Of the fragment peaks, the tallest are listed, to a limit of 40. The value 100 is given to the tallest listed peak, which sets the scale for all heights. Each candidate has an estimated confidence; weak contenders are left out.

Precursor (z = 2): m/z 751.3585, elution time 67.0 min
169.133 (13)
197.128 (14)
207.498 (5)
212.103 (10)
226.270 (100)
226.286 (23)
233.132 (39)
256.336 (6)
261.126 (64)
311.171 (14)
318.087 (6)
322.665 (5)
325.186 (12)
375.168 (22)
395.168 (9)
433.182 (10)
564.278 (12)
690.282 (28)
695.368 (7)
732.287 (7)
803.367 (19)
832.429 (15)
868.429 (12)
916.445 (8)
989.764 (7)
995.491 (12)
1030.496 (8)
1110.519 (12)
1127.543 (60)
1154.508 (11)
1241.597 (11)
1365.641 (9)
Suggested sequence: M(ox)LNPNIIGAEHYN, confident, 99%
Mods: oxidation on M1
Formula: C65H100N18O21S
Calculated mass: 1500.7031 Da
Share of listed intensity explained: 60%
Protein match: ATP synthase subunit beta, mitochondrial (ATP2, P38482)
Position in protein: 386-398
Cleavage: one end was not made by the enzyme
Residues whose order the peaks leave open: M1-L2, G8-E10, H11-N13
Fragment matches: {"y3": 433.182, "y6": 690.282, "y7": 803.367, "y8": 916.445, "y9": 1030.496, "y10": 1127.543, "y10(2+)": 564.278, "y11": 1241.597, "b2": 261.126, "b3": 375.168, "y10-NH3": 1110.519, "b2-CH4SO": 197.128, "b3-CH4SO": 311.171, "a2": 233.132, "internal NP": 212.103, "internal LNP": 325.186, "internal GAEH": 395.168}

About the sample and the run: Species listed for the study: Synechocystis sp. PCC 6803 and Chlamydomonas reinhardtii. Proteins were proteolysed with trypsin. MS/MS fragmentation: HCD.